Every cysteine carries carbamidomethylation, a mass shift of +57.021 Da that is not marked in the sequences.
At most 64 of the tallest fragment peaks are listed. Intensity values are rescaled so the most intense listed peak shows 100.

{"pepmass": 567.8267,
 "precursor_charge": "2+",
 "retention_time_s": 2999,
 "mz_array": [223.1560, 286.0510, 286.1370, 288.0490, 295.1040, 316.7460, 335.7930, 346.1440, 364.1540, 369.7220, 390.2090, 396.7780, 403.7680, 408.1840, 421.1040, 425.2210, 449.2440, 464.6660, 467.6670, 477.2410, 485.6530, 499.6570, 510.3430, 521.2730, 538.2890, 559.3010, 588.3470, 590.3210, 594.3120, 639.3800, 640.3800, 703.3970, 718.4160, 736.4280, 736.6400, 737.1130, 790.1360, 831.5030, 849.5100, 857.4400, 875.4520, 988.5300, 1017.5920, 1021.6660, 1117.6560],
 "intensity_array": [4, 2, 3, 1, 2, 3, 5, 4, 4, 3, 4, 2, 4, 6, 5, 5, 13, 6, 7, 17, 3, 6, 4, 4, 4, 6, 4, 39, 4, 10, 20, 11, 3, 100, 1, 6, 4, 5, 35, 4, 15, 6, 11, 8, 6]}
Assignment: DGIIPEHIIK (0.99)
Monoisotopic mass: 1133.6445 Da
Mass error: -4.9 ppm
Explained intensity: 56%
Backbone bonds with an ion: 5 of 9
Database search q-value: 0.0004
Measured neutral mass: 1133.639 Da
Peak annotations:
ion	m/z
b3	286.14
internal-IPEH	477.24
internal-PEHII	590.32
y5	639.38
y6-H2O	718.42
y6	736.43
y7-H2O	831.50
y7	849.51
b8-H2O	857.44
b8	875.45
b9	988.53

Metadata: Enzymatic digestion was performed using trypsin. Instrument used: timsTOF Pro.